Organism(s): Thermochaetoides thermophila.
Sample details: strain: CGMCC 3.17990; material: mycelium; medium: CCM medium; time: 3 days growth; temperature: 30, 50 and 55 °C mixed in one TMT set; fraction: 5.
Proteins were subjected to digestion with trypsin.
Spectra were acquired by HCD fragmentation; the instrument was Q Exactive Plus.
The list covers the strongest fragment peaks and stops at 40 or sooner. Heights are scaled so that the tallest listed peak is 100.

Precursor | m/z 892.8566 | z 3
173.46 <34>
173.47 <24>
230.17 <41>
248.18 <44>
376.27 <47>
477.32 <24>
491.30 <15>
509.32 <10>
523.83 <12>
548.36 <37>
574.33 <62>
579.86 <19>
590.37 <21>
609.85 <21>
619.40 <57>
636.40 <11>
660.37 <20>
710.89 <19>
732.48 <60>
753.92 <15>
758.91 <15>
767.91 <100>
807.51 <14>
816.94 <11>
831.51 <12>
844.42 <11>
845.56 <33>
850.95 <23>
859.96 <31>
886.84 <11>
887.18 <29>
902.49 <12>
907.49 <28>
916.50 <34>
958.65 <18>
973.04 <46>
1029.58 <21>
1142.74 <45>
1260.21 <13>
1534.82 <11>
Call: [+229.1629]-YK[+229.1629]PQD[+57.0215]ATTNPSLILAATK[+229.1629] - 50%
Marked peaks: 230.17 -> tag ion, 376.27 -> y1, 477.32 -> y2, 548.36 -> y3, 574.33 -> b5++, 609.85 -> b6++, 619.40 -> y4, 660.37 -> b7++, 710.89 -> b8++, 732.48 -> y5, 758.91 -> b9-H2O++, 767.91 -> b9++, 845.56 -> y6, 850.95 -> b11-H2O++, 859.96 -> b11++, 886.84 -> prec-H2O+++, 887.18 -> prec-NH3+++, 907.49 -> b12-H2O++, 916.50 -> b12++, 958.65 -> y7, 973.04 -> b13++, 1029.58 -> b14++, 1142.74 -> y9, 1534.82 -> b9